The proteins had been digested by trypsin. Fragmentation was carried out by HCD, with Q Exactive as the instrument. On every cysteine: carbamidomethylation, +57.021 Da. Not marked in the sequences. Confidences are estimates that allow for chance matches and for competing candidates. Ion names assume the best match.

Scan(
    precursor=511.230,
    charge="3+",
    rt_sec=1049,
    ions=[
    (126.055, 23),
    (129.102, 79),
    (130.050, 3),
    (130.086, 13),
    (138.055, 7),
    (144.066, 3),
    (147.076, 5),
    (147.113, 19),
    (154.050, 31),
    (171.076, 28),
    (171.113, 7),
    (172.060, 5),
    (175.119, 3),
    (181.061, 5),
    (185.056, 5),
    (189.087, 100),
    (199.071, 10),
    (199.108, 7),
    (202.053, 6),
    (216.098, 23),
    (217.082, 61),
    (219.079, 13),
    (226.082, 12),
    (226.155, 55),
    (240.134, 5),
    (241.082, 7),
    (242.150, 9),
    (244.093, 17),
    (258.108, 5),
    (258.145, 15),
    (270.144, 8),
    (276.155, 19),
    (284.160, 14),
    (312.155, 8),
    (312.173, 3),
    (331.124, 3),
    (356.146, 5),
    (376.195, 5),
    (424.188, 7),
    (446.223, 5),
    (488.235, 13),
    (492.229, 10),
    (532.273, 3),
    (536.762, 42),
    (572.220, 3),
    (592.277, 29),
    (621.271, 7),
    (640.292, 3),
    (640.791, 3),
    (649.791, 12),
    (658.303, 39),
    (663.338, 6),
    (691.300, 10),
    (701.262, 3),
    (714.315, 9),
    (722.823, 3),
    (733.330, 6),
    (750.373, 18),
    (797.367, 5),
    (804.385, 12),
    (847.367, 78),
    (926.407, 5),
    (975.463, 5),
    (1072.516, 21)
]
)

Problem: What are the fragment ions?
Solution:
147.113 → y1 +K
276.155 → y2 +E
492.229 → y4 +SE
621.271 → y5 +E
847.367 → y7 +PE
424.188 → y7^2
975.463 → y8 +K
488.235 → y8^2
1072.516 → y9 +P
536.762 → y9^2
658.303 → y11^2 +NE
722.823 → y12^2 +E
217.082 → b2 +SE
331.124 → b3 +N
129.102 → y1-18
130.086 → y1-17
258.145 → y2-18
592.277 → y10-18^2
649.791 → y11-17^2
714.315 → y12-17^2
199.071 → b2-18
189.087 → a2
216.098 → internal EN-28
226.082 → internal EN-18
226.155 → internal PK
244.093 → internal EN
356.146 → internal PEE
572.220 → internal PEESE
701.262 → internal PEESEE

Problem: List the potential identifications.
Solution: {"SENEPKPEESEEK": 0.99}

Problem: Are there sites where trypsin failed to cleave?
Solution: Zero missed sites.

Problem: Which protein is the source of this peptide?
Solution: Glucosidase II subunit alpha (PLOB_00041406, A0ABN8PC39), residues 33 to 45.

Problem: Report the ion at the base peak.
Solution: The peak at m/z 189.087 is assigned to a2, which represents the first 2 residues (SE), charge 1+, minus CO.

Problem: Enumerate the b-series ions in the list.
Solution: b2 and b3.